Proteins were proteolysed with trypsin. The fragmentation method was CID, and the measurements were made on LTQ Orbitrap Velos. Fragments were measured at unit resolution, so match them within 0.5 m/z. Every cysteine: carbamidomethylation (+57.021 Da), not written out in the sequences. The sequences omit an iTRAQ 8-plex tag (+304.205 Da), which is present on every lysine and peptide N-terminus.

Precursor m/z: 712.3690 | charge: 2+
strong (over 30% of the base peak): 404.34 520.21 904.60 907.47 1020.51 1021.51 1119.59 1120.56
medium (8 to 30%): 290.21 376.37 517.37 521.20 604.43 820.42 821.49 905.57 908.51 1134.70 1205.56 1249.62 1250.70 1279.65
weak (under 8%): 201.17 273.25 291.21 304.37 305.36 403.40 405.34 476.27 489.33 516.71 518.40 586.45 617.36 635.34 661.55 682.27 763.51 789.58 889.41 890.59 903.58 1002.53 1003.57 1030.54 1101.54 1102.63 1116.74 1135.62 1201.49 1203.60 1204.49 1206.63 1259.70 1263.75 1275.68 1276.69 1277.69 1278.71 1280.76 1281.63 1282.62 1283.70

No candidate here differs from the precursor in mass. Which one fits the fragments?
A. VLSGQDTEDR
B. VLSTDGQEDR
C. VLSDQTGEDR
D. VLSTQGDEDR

A, sequence VLSGQDTEDR.

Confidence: 99%
Fragment matches: y2-NH3 273.25, y2 290.21, a1 376.37, b1 404.34, b1 isotope 405.34, a2 489.33, b2 517.37, b2 isotope 518.40, y4 520.21, y4 isotope 521.20, b3-H2O 586.45, b3 604.43, y5-H2O 617.36, y5 635.34, b4 661.55, y6 763.51, b5 789.58, y7 820.42, y7 isotope 821.49, y8-H2O 889.41, y8-H2O isotope 890.59, b6 904.60, b6 isotope 905.57, y8 907.47, y8 isotope 908.51, y9-H2O 1002.53, y9-NH3 1003.57, y9 1020.51, y9 isotope 1021.51, b8-H2O 1116.74, b8 1134.70, b8 isotope 1135.62, b9 1249.62, b9 isotope 1250.70